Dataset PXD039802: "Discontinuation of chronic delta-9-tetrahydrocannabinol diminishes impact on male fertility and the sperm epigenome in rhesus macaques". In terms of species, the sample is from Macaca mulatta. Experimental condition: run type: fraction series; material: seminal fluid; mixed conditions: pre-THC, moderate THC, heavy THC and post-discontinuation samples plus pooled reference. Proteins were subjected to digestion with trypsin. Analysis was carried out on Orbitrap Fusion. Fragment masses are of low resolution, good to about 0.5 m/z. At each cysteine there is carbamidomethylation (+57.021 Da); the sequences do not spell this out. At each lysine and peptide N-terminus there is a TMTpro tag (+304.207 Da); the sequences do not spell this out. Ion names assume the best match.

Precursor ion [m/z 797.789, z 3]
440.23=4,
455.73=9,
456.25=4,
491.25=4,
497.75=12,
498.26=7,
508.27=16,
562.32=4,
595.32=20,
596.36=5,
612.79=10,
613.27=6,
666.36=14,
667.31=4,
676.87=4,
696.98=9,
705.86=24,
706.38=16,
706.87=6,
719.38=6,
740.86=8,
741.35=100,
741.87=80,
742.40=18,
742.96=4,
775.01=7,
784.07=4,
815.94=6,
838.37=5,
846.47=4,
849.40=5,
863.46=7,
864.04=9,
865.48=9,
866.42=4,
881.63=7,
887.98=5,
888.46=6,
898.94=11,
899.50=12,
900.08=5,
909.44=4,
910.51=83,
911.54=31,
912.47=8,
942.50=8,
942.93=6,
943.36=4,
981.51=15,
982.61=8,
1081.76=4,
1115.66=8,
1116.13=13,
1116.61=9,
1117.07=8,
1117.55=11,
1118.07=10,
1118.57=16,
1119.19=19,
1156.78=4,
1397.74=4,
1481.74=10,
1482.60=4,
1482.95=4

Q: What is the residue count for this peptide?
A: It has 14 residues.

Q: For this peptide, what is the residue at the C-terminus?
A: K, lysine.

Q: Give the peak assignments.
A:
m/z 508.27: y2 +GK
m/z 595.32: y3 +S
m/z 666.36: y4 +A
m/z 910.51: y6 +PF
m/z 455.73: y6(2+)
m/z 981.51: y7 +A
m/z 1397.74: y10 +ETW
m/z 440.23: b3(2+) +KAA
m/z 497.75: b4(2+) +D
m/z 562.32: b5(2+) +E
m/z 612.79: b6(2+) +T
m/z 705.86: b7(2+) +W
m/z 1481.74: b8 +A
m/z 741.35: b8(2+)
m/z 863.46: b10(2+) +PF
m/z 898.94: b11(2+) +A
m/z 942.50: b12(2+) +S
m/z 696.98: b7-H2O(2+)
m/z 596.36: y3 13C
m/z 667.31: y4 13C
m/z 911.54: y6 13C
m/z 982.61: y7 13C
m/z 1482.60: b8 13C

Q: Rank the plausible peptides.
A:
1. KAADETWAPFASGK 99%

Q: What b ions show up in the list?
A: b3, b4, b5, b6, b7, b8, b10, b11 and b12.

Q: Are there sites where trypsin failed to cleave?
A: 1, after K1.